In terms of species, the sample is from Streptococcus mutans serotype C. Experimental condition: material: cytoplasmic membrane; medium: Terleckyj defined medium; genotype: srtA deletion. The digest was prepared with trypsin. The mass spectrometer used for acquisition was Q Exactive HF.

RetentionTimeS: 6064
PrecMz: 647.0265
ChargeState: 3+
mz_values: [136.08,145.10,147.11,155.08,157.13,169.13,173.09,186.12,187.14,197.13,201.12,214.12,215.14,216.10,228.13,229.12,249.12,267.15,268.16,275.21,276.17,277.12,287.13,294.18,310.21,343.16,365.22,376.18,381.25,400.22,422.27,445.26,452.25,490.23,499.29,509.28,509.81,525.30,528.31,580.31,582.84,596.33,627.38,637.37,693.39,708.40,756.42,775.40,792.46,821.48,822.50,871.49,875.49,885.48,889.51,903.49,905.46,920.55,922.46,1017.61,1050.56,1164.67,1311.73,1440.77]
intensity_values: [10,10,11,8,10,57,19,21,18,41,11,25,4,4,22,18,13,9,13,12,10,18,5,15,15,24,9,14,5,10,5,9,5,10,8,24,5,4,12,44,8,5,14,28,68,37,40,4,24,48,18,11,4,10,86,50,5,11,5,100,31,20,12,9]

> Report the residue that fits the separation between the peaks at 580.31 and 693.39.
It works out to 113.08, which fits leucine or isoleucine (L/I) (residue mass 113.08).

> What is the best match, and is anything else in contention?
KATINVEFFPVLAGSAFK, probability 0.99

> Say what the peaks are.
y1 147.11
internal-AGS 216.10
y2-H2O 276.17
internal-AGSA 287.13
y2 294.18
internal-PVL 310.21
internal-NVE 343.16
y3 365.22
internal-VEF 376.18
internal-PVLA 381.25
internal-ATIN 400.22
y9(2+) 445.26
y4 452.25
internal-NVEF 490.23
internal-PVLAGS 525.30
b5 528.31
y6 580.31
b6 627.38
y7 693.39
b7 756.42
y8 792.46
y9-H2O 871.49
a8 875.49
b8-H2O 885.48
y9 889.51
b8 903.49
b9 1050.56

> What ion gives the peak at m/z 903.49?
Assignment for m/z 903.49: b8, i.e. the first 8 residues (KATINVEF), charge 1+.

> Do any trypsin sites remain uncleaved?
1 missed: after K1.